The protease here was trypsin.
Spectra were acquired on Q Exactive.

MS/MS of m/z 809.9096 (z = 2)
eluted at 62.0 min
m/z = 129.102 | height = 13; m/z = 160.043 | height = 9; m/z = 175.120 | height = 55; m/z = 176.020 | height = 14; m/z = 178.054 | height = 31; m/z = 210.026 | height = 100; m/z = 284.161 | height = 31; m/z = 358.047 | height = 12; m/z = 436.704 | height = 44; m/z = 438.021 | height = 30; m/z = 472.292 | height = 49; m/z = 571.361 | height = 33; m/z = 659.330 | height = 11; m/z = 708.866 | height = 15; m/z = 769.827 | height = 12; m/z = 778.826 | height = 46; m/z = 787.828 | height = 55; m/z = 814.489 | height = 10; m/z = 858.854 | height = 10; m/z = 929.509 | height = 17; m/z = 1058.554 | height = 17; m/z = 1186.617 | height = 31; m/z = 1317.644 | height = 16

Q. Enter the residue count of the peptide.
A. Number of residues: 14.

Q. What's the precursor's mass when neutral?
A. Subtract 1.00728 from the m/z and multiply the result by 2: 1617.805 Da.

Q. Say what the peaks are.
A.
| m/z | ion |
|---|---|
| 175.120 | y1 |
| 472.292 | y4 |
| 571.361 | y5 |
| 284.161 | b3-H2O |
| 1186.617 | y10 |
| 1058.554 | y9 |
| 929.509 | y8 |
| 1317.644 | y11 |
| 708.866 | y12^2 |
| 659.330 | y11^2 |
| 814.489 | y7 |

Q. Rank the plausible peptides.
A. TTVMQEDKDVPLSR
Conf.: 0.99

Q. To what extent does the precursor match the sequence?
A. The expected m/z is 809.9089, making the error +0.9 ppm.

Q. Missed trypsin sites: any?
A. Missed cleavage count: 1; located after K8.

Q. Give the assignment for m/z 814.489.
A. m/z 814.489 is identified as y7, representing the last 7 residues (KDVPLSR), charge 1+.